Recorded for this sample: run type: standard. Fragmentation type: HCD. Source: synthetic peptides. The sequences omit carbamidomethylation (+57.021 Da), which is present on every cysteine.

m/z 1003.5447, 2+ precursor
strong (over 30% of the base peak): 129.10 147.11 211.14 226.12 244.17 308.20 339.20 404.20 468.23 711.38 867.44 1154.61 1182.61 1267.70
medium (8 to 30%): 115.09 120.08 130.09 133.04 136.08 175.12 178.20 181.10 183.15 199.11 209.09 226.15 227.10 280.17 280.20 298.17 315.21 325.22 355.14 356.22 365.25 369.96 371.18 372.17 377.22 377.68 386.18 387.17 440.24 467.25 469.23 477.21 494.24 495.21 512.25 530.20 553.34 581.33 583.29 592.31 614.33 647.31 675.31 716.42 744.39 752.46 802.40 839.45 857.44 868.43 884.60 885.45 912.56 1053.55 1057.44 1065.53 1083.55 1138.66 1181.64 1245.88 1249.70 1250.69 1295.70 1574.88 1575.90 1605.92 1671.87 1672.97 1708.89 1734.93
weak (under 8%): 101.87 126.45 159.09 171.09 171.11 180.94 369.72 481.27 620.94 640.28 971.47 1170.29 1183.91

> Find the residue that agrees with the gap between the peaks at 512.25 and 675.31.
It works out to 163.06, which fits tyrosine (Y) (residue mass 163.06).

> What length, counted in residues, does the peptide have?
Number of residues: 17.

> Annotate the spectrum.
147.11 -> y1 +K | 244.17 -> y2 +P | 404.20 -> y3 +C | 614.33 -> y5 +PL | 711.38 -> y6 +P | 227.10 -> b2 +EP | 512.25 -> b4 +ER | 675.31 -> b5 +Y | 885.45 -> b7 +PL | 1083.55 -> b9 +PT | 1182.61 -> b10 +V | 1295.70 -> b11 +L | 129.10 -> y1-H2O | 130.09 -> y1-NH3 | 226.15 -> y2-H2O | 386.18 -> y3-H2O | 387.17 -> y3-NH3 | 209.09 -> b2-H2O | 494.24 -> b4-H2O | 867.44 -> b7-H2O | 868.43 -> b7-NH3 | 1065.53 -> b9-H2O | 583.29 -> b10-NH3^2 | 199.11 -> a2 | 647.31 -> a5 | 1267.70 -> a11 | 280.17 -> PTV-H2O internal | 298.17 -> PTV internal | 308.20 -> PLP internal | 371.18 -> PLC internal | 133.04 -> imm. C(cam) | 136.08 -> imm. Y

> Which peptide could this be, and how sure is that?
- EPERYPLPTVLPPLCPK (confidence 0.99)

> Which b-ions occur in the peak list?
b2, b4, b5, b7, b9, b10 and b11.

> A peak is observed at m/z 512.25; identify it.
mz=512.25; ion=b4; description=the first 4 residues (EPER), charge 1+

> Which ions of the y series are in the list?
y1, y2, y3, y5 and y6.